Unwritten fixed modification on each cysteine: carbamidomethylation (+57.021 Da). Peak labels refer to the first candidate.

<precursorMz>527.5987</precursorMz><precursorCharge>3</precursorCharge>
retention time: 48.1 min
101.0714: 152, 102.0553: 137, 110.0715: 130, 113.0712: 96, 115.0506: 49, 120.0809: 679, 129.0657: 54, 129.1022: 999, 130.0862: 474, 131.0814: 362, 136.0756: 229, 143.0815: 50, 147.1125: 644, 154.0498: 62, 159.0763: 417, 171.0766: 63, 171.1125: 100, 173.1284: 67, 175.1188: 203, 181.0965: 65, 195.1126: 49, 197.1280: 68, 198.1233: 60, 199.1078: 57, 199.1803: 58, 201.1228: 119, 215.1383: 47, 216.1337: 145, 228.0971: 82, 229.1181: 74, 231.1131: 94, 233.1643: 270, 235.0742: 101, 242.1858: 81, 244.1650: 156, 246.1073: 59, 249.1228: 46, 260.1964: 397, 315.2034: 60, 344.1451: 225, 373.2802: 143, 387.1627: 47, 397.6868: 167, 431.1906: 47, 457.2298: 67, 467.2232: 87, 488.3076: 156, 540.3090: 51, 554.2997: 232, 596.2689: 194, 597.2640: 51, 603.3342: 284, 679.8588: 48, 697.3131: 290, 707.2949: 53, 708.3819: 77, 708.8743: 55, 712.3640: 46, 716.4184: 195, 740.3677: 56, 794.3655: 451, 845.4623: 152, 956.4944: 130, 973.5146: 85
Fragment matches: 147.1125 [y_1 +K], 260.1964 [y_2 +L], 373.2802 [y_3 +I], 488.3076 [y_4 +D], 603.3342 [y_5 +D], 716.4184 [y_6 +L], 845.4623 [y_7 +E], 973.5146 [y_8 +Q], 740.3677 [y_13²⁺], 159.0763 [b_2 +TG], 246.1073 [b_3 +S], 129.1022 [y_1-H2O], 130.0862 [y_1-NH3], 242.1858 [y_2-H2O], 956.4944 [y_8-NH3], 228.0971 [b_3-H2O], 131.0814 [a_2], 344.1451 [internal LDD], 457.2298 [internal LDDI], 101.0714 [imm. Q], 102.0553 [imm. E]
Peptide call: TGSM[Oxidation]SKQELDDILK
Conf.: 0.99
Could also be: none found
Monoisotopic mass: 1579.7763 Da | Precursor error: -1.3 ppm | Intensity explained: 51% | From protein: Chromodomain-helicase-DNA-binding protein 4 (CHD4, Q14839) | Location: 1207-1220 | Precursor neutral mass: 1579.774 Da | Order not fixed by the main ion series: M4-K6

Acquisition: Taxonomy: Homo sapiens. The sample: material: peripheral blood mononuclear cells; treatment: untreated control; extract: nuclear proteins; method: Q Exactive LC-MS/MS. enzyme=trypsin. Fragmented by HCD.